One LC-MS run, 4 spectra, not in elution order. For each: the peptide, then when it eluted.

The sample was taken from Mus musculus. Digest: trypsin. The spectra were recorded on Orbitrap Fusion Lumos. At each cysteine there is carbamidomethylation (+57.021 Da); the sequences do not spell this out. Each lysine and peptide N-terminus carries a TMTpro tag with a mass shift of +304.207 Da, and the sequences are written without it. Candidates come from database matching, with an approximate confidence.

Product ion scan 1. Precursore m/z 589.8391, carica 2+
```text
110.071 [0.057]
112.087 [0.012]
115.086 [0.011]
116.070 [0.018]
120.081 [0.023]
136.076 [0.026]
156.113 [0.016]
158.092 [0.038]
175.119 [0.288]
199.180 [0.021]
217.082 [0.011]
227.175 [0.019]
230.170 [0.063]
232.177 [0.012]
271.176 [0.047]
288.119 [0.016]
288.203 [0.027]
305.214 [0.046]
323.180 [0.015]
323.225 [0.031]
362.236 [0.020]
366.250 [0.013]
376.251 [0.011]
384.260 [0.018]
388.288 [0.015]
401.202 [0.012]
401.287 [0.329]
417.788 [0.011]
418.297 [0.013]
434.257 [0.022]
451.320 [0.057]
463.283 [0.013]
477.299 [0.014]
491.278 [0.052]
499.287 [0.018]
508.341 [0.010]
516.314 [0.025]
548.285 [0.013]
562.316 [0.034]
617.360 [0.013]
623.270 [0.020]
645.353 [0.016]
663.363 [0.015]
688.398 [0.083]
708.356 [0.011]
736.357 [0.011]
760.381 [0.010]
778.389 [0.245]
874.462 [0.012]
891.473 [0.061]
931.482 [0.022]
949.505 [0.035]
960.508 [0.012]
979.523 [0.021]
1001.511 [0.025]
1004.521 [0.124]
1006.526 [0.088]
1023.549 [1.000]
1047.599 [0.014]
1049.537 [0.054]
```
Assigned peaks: 112.09 [immonium R-NH3], 158.09 [y1-NH3+], 175.12 [y1+], 271.18 [y2-NH3+], 288.12 [ATD internal], 288.20 [y2+], 305.21 [cleaved tag], 362.24 [b1+], 384.26 [y3-NH3+], 401.20 [ATDL internal], 401.29 [y3+], 463.28 [a2+], 491.28 [b2+], 499.29 [y4-NH3+], 516.31 [y4+], 562.32 [b3+], 617.36 [y5+], 645.35 [b4-H2O+], 663.36 [b4+], 688.40 [y6+], 760.38 [b5-H2O+], 778.39 [b5+], 891.47 [b6+]
Candidate sequences:
* GEATDLLR (high, 99%)
tR = 60.9 min

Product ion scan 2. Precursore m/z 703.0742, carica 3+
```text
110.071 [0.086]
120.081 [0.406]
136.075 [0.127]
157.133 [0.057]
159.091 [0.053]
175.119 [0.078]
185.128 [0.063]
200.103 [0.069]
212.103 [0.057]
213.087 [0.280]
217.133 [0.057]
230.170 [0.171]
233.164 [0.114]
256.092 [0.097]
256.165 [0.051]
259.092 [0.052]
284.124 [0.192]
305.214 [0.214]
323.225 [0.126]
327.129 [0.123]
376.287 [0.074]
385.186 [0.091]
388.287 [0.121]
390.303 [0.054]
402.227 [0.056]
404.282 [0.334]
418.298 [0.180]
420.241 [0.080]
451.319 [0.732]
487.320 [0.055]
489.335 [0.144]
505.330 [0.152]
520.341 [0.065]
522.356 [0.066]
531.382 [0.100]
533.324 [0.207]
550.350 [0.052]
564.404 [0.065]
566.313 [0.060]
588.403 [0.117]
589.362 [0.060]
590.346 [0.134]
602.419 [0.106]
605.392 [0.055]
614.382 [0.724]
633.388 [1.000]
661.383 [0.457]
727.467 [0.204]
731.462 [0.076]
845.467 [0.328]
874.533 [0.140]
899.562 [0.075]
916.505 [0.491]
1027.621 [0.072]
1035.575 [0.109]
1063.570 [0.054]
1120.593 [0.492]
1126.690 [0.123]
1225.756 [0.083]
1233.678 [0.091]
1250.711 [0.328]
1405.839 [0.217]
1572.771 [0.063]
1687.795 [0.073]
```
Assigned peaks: 120.08 [immonium F], 136.08 [immonium Y], 213.09 [PD internal], 284.12 [PDA internal], 305.21 [cleaved tag], 376.29 [a1+], 404.28 [b1+], 451.32 [y1+], 487.32 [b2-H2O+], 505.33 [b2+], 605.39 [a3+], 614.38 [y2+], 633.39 [b3+], 727.47 [y3+], 845.47 [b5+], 874.53 [y4+], 916.51 [b6+], 1027.62 [y6-NH3+], 1035.58 [a7+], 1063.57 [b7+], 1120.59 [b8+], 1233.68 [b9+]
Candidate sequences:
* VTQPDAFGLFLYK (high, 99%)
tR = 117.6 min

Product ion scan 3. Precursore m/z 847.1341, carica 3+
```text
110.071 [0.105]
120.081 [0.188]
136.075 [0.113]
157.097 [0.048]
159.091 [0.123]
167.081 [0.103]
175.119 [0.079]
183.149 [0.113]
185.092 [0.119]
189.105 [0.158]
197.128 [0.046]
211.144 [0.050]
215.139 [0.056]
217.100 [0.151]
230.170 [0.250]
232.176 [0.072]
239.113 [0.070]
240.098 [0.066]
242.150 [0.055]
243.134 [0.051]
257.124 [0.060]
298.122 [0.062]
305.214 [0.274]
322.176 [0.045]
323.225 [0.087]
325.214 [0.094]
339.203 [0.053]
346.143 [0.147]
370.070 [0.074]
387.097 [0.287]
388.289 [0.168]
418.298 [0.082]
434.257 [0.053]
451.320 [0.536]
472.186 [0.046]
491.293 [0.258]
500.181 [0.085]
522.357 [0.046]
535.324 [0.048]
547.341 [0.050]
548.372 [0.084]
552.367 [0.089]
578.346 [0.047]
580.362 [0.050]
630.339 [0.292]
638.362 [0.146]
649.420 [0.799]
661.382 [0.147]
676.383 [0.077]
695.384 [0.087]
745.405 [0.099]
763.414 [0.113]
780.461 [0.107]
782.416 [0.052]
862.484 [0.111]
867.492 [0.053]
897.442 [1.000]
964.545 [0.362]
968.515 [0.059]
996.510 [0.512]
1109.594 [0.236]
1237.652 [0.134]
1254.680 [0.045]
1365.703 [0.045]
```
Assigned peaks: 120.08 [immonium F], 157.10 [PS-CO internal], 159.09 [immonium W], 167.08 [PS-H2O internal], 183.15 [PL-CO internal], 185.09 [PS internal], 211.14 [PL internal], 242.15 [LQ internal], 257.12 [QQ internal], 305.21 [cleaved tag], 325.21 [y3++], 339.20 [QPL internal], 451.32 [y1+], 491.29 [b1+], 552.37 [y2+], 638.36 [b2+], 649.42 [y3+], 695.38 [b3+], 780.46 [y4+], 782.42 [b4+], 867.49 [y5+], 897.44 [b5+], 964.55 [y6+], 968.52 [a6+], 996.51 [b6+], 1109.59 [b7+], 1237.65 [b8+], 1365.70 [b9+]
Candidate sequences:
* WFGSDVLQQPLPSMPTK (high, 99%)
Likely co-fragmented peptide: ELESVVGCWTVDDDPLMNR [z=3] - 175.12 [y1+], 547.34 [b2+], 630.34 [y5+], 676.38 [b3+], 763.41 [b4+], 862.48 [b5+]
tR = 113.5 min

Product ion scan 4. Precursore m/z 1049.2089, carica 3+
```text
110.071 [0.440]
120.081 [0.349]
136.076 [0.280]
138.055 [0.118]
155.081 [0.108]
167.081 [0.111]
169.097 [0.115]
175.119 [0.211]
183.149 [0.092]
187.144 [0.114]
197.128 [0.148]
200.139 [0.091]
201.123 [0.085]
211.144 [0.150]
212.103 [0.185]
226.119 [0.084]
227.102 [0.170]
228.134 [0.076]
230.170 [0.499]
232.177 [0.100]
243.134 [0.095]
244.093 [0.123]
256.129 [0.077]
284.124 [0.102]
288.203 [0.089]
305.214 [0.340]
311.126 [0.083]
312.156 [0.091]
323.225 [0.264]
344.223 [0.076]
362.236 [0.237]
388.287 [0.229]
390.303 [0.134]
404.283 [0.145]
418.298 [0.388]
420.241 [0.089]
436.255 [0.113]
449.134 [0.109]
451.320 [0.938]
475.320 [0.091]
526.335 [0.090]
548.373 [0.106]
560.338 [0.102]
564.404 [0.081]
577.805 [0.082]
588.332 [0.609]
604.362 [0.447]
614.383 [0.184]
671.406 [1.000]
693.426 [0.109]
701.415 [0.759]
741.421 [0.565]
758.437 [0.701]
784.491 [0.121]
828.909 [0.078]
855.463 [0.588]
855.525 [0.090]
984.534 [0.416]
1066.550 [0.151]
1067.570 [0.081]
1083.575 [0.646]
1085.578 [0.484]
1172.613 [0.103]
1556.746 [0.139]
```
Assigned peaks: 136.08 [immonium Y], 155.08 [GP internal], 227.10 [PE internal], 243.13 [EL internal], 284.12 [GPE internal], 305.21 [cleaved tag], 362.24 [b1+], 449.13 [M(ox)EGD internal], 451.32 [y1+], 560.34 [a3+], 588.33 [b3+], 614.38 [y2+], 671.41 [y3+], 701.42 [b4+], 758.44 [b5+], 784.49 [y4+], 855.53 [y5+], 984.53 [b7+], 1067.57 [b8-H2O+], 1085.58 [b8+], 1172.61 [b9+], 1556.75 [b13-CH4SO+]
Candidate sequences:
* GPELGPETSM(ox)EGDVLDTLEALGYK (high, 99%)
tR = 121.0 min